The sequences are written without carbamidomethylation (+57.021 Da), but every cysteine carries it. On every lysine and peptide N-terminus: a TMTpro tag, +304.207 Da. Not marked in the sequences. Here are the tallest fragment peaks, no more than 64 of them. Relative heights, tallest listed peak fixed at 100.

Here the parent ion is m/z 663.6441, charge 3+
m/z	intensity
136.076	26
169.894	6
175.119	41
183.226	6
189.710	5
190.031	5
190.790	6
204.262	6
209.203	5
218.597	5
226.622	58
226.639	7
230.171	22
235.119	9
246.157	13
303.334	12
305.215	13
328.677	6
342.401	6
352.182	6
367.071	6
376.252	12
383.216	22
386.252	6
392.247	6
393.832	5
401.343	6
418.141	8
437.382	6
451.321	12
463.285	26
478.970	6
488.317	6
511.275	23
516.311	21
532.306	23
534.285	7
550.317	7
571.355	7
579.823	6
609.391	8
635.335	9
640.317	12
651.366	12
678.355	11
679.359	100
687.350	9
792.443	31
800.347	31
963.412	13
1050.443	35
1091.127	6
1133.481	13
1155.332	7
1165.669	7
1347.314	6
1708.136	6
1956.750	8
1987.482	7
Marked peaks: y(1) +R 175.119, y(2) +A 246.157, y(3) +H 383.216, y(4) +Q 511.275, y(5) +E 640.317, y(6) +C 800.347, y(7) +Y 963.412, y(8) +S 1050.443, b(1) +A 376.252, b(2) +S 463.285, b(3) +S 550.317, b(4) +E 679.359, b(5) +L 792.443, y(9)-CH4SO 1133.481, b(3)-H2O 532.306, a(4) 651.366, internal CEQ 418.141, immonium Y 136.076, cleaved tag 305.215
Hits:
1. ASSELM(ox)SYCEQHAR, probability 99%
Modifications: oxidation on M6
Precursor error: +2.6 ppm
Bond coverage: 13 of 13
Source protein: Guanine nucleotide-binding protein G(I)/G(S)/G(O) subunit gamma-7 (Gng7, P43425)
Protein positions: 31-44
Protein's organism: Rattus norvegicus

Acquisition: The sample was obtained from Rattus norvegicus. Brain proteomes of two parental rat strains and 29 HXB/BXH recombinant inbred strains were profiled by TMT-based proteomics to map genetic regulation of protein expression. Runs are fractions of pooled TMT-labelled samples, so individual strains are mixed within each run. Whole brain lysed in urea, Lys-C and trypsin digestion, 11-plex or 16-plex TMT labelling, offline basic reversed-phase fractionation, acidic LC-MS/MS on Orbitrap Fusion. Recorded for this sample: material: whole brain. The enzyme used for digestion was trypsin. MS2 spectra: HCD, acquired on Orbitrap Fusion.